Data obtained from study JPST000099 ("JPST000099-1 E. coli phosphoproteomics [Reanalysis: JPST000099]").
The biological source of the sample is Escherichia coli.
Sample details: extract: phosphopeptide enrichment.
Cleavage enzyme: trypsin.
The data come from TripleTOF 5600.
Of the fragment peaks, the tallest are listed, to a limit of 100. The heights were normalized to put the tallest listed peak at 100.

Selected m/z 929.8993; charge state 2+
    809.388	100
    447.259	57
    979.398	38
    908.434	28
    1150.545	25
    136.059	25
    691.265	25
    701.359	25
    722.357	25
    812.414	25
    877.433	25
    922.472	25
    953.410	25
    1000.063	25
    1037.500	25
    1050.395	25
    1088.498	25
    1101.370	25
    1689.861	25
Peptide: GEVTGDIHVEIT(ph)DAS(ph)R, low
Precursor neutral mass: 1857.784 Da
Explained peaks: 809.388 (b8) | 908.434 (b9) | 1037.500 (b10) | 1050.395 (y8)